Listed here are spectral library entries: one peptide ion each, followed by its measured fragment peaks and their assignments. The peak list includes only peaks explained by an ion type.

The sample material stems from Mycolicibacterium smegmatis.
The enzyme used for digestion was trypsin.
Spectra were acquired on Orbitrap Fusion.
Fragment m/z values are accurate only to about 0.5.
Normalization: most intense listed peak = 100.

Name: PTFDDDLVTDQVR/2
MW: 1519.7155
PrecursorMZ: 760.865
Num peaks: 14
157.11 33 y1-H2O
171.09 100 a2
175.09 58 y1
181.13 56 b2-H2O
199.18 54 b2
402.32 61 y3
461.21 40 b4
618.37 49 y5
717.44 79 y6
830.53 70 y7
945.55 55 y8
1060.66 50 y9
1175.56 55 y10
1322.66 42 y11
Probability: 0.99

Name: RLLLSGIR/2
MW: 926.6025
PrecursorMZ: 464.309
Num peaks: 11
129.16 89 a1
157.10 48 y1-H2O
175.07 100 y1
242.18 22 a2
545.42 30 y5
623.37 21 b6-NH3
640.39 75 b6
641.40 19 b6 13C
658.47 50 y6
753.55 18 b7
771.60 43 y7
Probability: 0.85

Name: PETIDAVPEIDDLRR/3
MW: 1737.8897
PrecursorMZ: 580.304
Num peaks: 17
175.14 26 y1
199.12 49 a2
227.15 47 b2
328.15 22 b3
394.33 20 y6²⁺
444.41 10 y3
507.49 100 y8²⁺
557.08 18 y9²⁺
592.57 50 y10²⁺
649.95 39 y11²⁺
706.74 29 y12²⁺
756.89 27 y13²⁺
821.56 24 y14²⁺
995.55 11 y8-H2O
996.56 16 y8-NH3
1013.56 25 y8
1014.55 14 y8 13C
Probability: 0.99